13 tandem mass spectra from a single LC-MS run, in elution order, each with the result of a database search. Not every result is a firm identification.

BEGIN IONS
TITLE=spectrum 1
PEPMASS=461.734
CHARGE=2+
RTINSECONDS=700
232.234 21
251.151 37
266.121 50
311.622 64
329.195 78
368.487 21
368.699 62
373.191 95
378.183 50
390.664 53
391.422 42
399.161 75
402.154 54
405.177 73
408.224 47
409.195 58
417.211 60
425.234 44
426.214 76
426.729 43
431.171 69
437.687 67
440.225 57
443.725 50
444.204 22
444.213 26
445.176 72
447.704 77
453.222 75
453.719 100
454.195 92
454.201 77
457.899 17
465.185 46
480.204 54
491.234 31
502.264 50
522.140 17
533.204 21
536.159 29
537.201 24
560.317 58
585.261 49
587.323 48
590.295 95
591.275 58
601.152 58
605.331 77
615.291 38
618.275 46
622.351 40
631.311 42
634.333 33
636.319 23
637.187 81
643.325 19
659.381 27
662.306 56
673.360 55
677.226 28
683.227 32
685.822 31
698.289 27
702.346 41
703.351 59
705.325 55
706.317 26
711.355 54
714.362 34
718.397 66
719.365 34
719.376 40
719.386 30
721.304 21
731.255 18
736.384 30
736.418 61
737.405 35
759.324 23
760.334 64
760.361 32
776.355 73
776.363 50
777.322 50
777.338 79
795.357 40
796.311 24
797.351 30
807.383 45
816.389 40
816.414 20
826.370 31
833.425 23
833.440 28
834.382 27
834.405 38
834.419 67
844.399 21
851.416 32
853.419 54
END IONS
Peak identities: no ion series assigned
Shortlist: unassigned

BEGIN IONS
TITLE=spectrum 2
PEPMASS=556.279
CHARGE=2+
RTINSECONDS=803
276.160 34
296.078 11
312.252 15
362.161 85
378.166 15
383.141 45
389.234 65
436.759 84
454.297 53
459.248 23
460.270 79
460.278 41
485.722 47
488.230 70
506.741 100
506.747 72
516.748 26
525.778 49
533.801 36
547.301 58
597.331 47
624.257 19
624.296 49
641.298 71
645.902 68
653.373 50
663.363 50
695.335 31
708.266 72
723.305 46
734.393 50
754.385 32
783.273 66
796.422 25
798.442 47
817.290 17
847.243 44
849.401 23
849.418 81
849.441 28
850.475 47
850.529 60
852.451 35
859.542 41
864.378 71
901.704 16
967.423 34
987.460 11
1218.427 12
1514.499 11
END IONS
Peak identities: 362.161 [b6^2+], 849.418 [y7], 506.747 [y8^2+], 389.234 [y3], 734.393 [y6], 597.331 [y5], 460.278 [y4], 276.160 [y2], 459.248 [internal HHAI], 378.166 [b3]
Shortlist:
1) VYDHHAIEK	98%
Matched intensity: 23% | Backbone bonds with an ion: 7 of 8 | Taxon: Candidatus Lokiarchaeum

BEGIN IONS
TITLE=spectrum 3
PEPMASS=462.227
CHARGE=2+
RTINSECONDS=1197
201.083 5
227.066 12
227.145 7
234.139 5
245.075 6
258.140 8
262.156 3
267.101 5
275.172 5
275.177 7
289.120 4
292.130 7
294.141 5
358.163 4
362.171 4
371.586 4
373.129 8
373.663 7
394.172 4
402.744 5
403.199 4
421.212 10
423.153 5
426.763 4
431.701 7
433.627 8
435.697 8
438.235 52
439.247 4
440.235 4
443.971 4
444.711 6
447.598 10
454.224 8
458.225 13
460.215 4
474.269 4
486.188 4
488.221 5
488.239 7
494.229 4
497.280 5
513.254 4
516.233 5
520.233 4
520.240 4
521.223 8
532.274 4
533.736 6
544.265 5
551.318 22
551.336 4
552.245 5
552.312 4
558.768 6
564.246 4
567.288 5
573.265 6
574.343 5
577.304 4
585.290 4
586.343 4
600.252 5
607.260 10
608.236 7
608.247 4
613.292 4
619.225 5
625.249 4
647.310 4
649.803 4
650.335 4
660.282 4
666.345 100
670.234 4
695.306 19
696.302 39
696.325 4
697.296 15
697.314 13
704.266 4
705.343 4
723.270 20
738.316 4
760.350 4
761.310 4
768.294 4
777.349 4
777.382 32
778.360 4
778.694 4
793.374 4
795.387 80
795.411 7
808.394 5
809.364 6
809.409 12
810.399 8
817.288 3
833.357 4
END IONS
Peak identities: 666.345 [y5], 795.387 [y6], 438.235 [y3], 777.382 [y6-H2O], 551.318 [y4], 421.212 [y3-NH3], 373.129 [b4], 521.223 [internal EDIY], 258.140 [y2-NH3], 275.172 [y2], 778.360 [y6-NH3], 358.163 [internal EDI], 520.240 [internal DIYQ], 777.349 [b7]
Shortlist:
1) GAEDIYQK	95%
Matched intensity: 39% | Backbone bonds with an ion: 6 of 7 | Taxon: Candidatus Lokiarchaeum

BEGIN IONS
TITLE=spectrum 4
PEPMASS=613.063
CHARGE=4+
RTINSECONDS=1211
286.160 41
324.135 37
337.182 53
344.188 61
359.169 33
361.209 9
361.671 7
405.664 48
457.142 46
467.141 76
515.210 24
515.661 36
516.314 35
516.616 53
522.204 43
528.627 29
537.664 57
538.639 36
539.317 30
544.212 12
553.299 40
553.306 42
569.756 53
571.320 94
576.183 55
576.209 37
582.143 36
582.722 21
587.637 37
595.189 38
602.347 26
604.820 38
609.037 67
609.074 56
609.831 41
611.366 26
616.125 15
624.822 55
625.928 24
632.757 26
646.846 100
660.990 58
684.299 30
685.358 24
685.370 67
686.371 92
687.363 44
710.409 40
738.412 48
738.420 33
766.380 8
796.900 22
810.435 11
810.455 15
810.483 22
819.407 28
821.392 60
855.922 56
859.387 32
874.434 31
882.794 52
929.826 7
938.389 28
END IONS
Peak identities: no ion series assigned
Shortlist: no peptide assigned

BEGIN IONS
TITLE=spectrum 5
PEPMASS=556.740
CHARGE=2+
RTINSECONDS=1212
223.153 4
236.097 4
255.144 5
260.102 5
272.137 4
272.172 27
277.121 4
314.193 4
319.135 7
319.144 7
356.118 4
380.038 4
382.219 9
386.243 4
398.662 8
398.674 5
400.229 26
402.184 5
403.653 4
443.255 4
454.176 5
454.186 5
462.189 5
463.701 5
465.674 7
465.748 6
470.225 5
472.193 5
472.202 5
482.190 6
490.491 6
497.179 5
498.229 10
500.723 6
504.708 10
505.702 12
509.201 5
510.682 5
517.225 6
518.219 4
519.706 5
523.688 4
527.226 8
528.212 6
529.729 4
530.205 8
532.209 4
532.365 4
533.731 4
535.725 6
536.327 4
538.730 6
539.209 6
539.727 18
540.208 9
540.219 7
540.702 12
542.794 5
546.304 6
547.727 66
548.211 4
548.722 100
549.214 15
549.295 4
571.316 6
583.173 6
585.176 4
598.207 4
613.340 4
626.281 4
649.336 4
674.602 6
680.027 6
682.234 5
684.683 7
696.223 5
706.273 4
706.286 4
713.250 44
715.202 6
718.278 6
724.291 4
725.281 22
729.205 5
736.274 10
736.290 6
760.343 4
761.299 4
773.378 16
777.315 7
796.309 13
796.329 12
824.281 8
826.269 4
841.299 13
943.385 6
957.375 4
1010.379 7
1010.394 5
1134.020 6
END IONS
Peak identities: no ion series assigned
Shortlist: unknown

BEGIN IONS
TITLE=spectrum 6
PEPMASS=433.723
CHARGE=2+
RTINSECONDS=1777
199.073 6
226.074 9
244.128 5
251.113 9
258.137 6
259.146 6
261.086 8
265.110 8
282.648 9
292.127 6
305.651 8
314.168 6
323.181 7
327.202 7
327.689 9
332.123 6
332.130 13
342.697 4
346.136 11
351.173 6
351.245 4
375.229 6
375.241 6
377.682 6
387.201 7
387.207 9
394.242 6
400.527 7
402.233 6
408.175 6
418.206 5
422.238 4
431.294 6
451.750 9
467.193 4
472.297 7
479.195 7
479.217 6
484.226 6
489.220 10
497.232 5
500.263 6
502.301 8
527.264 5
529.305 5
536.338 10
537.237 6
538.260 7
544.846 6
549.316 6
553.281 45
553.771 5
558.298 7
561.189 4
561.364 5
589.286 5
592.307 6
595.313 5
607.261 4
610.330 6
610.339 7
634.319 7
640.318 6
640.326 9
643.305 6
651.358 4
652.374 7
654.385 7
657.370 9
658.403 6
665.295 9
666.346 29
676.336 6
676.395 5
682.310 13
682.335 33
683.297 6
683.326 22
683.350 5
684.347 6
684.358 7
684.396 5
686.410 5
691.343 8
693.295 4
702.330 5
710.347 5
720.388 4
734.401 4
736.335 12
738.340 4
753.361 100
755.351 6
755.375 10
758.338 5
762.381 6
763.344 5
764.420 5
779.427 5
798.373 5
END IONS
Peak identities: 753.361 [y6], 553.281 [y4], 682.335 [y5], 332.130 [internal AEM], 736.335 [y6-NH3], 665.295 [y5-NH3], 479.195 [internal AEMF], 314.168 [b3], 702.330 [b6-H2O], 422.238 [y3]
Shortlist:
1) IAEMFQK	50%

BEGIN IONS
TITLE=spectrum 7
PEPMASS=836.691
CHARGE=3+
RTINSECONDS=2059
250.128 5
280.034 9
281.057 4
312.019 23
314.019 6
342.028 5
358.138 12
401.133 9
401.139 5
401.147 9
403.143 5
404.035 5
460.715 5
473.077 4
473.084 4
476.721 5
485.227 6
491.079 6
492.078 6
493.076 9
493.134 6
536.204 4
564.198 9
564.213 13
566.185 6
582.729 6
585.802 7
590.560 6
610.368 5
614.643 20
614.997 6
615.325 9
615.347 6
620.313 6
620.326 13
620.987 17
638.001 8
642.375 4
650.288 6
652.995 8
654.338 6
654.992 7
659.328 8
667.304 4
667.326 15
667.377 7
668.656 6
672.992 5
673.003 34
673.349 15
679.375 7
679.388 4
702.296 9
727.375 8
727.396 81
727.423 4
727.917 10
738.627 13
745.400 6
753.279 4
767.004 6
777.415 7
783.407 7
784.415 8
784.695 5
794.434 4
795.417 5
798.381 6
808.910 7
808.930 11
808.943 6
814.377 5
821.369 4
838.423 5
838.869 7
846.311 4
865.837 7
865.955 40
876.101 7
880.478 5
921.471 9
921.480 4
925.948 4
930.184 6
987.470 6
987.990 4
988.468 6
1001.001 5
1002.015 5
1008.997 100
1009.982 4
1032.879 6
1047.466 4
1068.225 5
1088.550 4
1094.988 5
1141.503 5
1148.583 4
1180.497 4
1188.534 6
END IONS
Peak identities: no ion series assigned
Shortlist: no reliable match

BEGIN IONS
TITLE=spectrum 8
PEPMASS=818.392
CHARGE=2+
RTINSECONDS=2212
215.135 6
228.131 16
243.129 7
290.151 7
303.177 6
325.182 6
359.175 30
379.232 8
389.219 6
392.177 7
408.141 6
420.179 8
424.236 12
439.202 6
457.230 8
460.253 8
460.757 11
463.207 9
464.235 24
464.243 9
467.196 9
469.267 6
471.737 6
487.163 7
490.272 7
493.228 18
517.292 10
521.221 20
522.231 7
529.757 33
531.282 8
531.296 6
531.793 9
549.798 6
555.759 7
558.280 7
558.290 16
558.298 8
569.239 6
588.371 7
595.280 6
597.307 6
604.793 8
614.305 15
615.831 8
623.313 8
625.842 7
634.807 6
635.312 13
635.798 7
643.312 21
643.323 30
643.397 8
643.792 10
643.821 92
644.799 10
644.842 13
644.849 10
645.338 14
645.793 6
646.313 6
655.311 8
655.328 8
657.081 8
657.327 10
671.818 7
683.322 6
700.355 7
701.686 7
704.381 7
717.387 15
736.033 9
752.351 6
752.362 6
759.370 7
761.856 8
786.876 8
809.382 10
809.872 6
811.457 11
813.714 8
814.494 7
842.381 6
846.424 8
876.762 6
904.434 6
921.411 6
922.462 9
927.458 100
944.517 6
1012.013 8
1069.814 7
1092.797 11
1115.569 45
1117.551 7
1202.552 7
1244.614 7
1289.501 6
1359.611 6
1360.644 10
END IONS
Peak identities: 1115.569 [y10], 521.221 [b4], 493.228 [a4], 558.290 [y10^2+], 614.305 [y11-NH3^2+], 717.387 [y6], 809.382 [precursor-H2O^2+], 846.424 [y7], 761.856 [y13^2+], 392.177 [b3], 671.818 [y12-NH3^2+], 1244.614 [y11], 700.355 [y6-NH3], 290.151 [y2], 809.872 [precursor-NH3^2+], 389.219 [y3]
Shortlist:
1) LYDEPTAENLTVDR	85%
Matched intensity: 18% | Backbone bonds with an ion: 7 of 13 | Taxon: Candidatus Lokiarchaeum

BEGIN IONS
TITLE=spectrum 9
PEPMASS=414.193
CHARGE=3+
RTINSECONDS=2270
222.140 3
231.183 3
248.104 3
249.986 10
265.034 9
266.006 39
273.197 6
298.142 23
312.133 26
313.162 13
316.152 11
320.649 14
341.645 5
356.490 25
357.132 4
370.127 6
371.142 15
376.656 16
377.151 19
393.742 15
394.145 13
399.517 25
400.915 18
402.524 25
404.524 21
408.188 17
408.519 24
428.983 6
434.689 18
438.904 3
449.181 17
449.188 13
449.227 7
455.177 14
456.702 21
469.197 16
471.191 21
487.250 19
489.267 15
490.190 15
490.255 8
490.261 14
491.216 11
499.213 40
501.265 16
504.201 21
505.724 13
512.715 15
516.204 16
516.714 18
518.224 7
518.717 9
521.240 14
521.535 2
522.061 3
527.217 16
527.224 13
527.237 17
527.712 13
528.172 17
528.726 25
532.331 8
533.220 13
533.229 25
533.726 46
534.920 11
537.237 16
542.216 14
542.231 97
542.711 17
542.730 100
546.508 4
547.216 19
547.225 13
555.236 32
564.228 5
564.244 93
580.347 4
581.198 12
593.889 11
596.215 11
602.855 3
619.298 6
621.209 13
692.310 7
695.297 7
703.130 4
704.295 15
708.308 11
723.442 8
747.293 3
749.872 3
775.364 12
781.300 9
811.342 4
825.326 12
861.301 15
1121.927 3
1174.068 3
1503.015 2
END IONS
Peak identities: no ion series assigned
Shortlist: unidentified

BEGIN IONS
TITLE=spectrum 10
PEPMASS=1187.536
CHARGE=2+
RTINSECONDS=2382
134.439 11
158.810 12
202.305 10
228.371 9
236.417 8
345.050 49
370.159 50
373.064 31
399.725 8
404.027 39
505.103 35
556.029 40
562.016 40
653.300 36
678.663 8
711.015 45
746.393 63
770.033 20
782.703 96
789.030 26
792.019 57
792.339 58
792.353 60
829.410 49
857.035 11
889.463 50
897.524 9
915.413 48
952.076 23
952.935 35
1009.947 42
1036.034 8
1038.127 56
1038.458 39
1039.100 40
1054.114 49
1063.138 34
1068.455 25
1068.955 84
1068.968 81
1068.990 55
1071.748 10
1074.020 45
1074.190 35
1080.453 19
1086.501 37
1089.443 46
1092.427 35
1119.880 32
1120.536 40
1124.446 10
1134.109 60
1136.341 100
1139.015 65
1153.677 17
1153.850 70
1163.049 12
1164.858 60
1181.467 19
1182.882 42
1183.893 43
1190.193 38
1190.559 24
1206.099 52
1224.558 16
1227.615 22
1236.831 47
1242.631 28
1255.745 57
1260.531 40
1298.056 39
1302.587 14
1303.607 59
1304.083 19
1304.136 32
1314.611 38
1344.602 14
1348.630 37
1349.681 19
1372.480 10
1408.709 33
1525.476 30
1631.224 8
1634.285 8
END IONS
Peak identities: no ion series assigned
Shortlist: unknown

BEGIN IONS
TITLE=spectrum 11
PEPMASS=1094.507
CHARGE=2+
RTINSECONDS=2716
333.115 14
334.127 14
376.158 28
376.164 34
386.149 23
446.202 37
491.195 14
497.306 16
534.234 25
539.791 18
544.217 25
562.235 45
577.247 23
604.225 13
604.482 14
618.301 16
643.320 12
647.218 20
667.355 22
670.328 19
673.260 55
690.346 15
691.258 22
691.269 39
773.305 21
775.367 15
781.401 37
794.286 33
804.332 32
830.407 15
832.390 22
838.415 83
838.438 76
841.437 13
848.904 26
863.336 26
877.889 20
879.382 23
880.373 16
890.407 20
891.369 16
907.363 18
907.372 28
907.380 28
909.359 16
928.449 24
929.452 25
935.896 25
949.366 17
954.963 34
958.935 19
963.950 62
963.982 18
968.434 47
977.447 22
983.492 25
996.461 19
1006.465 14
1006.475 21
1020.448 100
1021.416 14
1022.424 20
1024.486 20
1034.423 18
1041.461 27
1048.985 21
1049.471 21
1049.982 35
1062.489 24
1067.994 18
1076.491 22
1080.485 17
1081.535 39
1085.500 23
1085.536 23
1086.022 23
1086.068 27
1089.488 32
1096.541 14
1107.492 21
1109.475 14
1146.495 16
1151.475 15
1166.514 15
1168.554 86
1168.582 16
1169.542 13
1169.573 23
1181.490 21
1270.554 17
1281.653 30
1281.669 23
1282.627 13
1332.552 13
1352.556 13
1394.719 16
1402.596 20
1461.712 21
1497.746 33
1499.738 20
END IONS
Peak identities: no ion series assigned
Shortlist: no confident match

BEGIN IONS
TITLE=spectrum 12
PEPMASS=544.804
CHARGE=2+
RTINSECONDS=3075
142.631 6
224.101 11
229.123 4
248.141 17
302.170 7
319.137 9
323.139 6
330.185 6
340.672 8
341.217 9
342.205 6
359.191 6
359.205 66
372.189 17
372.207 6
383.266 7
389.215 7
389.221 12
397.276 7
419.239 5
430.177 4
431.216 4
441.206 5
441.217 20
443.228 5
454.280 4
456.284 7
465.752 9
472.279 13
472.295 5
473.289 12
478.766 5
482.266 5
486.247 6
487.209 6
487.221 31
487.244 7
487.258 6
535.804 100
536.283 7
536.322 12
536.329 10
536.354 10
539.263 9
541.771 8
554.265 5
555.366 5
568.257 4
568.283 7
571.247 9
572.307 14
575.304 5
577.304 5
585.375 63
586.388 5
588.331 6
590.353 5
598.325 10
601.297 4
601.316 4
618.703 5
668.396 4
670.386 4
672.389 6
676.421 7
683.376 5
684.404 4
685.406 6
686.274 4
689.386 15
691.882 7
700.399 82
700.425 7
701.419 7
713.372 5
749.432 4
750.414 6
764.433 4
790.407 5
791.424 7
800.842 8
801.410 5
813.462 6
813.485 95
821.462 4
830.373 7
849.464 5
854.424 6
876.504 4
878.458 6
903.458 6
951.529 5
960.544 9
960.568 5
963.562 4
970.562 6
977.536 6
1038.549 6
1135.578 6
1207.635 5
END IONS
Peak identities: 535.804 [precursor-H2O^2+], 813.485 [y7], 700.399 [y6], 359.205 [y3], 585.375 [y5], 487.221 [b4-NH3], 372.189 [b3-NH3], 248.141 [a2], 389.221 [b3], 960.544 [y8], 342.205 [internal LDL], 683.376 [y6-NH3], 472.295 [y4], 454.280 [y4-H2O]
Shortlist:
1) QFLDLIPSR	90%
Matched intensity: 47% | Backbone bonds with an ion: 6 of 8 | Taxon: Candidatus Lokiarchaeum

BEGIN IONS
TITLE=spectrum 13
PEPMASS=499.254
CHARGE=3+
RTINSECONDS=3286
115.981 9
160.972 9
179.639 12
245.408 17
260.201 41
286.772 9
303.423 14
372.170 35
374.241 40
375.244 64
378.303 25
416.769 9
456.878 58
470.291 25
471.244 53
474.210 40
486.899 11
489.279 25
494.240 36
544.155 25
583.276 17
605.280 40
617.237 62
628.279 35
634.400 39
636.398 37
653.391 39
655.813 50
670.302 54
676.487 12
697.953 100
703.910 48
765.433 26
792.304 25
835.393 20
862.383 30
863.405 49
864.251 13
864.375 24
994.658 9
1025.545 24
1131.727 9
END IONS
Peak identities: 471.244 [b4], 260.201 [y2], 374.241 [y3], 634.400 [y5], 372.170 [b3], 862.383 [b7], 470.291 [y4-NH3], 1025.545 [y8]
Shortlist:
1) FSHVFDEFLNIK	65%

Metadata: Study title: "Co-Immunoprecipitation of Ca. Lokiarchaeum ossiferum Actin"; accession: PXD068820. Sample species: Candidatus Lokiarchaeum ossiferum. Sample conditions: material: formaldehyde-crosslinked cell lysate; treatment: anti-Lokiactin antibody pull-down; extract: immunoprecipitation, on-bead digest. Proteolysis was carried out with trypsin. The experiment used timsTOF HT as its mass spectrometer.